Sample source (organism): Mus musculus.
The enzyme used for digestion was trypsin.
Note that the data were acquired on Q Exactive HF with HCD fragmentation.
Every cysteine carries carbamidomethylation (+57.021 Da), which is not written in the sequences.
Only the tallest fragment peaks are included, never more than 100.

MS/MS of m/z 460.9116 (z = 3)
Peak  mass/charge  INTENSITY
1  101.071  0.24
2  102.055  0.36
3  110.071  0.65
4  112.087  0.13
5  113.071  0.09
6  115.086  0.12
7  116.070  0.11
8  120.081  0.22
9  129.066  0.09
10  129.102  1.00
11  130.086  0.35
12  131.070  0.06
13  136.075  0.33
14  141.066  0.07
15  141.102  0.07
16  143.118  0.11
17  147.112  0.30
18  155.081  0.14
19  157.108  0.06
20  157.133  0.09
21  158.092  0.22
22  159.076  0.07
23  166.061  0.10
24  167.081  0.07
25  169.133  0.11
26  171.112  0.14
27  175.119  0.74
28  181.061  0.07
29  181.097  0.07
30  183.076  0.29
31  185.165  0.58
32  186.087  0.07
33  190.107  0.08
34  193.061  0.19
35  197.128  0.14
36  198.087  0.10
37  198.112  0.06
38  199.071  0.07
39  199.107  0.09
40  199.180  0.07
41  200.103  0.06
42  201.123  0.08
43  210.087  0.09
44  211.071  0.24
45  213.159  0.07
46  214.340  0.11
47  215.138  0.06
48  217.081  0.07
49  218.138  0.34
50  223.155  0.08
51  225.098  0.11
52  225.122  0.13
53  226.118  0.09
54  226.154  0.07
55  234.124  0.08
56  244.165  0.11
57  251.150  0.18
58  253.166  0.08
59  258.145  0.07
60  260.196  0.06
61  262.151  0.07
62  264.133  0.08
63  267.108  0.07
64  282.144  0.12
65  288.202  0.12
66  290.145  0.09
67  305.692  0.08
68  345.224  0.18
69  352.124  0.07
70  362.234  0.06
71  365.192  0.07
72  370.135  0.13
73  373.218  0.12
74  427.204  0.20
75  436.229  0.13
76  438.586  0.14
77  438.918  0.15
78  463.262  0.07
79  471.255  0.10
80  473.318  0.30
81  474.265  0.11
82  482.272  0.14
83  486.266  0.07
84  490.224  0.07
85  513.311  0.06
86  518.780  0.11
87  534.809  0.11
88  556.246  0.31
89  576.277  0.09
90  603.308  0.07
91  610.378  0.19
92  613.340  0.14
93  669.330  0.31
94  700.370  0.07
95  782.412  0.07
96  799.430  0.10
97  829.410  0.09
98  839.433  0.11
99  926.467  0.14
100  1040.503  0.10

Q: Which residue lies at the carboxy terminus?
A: It is arginine (R).

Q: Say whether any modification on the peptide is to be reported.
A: No, none to report.

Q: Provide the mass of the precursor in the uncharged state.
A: 1379.713 Da; that is (m/z − 1.00728) times 3.

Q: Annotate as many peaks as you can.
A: 175.119 is y1 +R, 290.145 is y2 +D, 427.204 is y3 +H, 556.246 is y4 +E, 669.330 is y5 +I, 782.412 is y6 +L, 839.433 is y7 +G, 926.467 is y8 +S, 1040.503 is y9 +N, 213.159 is b2 +LV, 157.108 is y1-H2O, 158.092 is y1-NH3, 576.277 is y10-NH3++, 185.165 is a2, 258.145 is SGL internal, 101.071 is immonium Q, 102.055 is immonium E, 110.071 is immonium H, 112.087 is immonium R-NH3

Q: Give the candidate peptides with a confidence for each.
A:
#1 LVQNSGLIEHDR (almost certain)

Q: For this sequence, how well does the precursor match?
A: The expected m/z is 460.9125, making the error -2.0 ppm.

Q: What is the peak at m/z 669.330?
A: Identity of m/z 669.330: y5 - the last 5 residues (IEHDR), charge 1+.

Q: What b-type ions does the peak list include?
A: b2.

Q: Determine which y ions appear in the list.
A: y1, y2, y3, y4, y5, y6, y7, y8 and y9.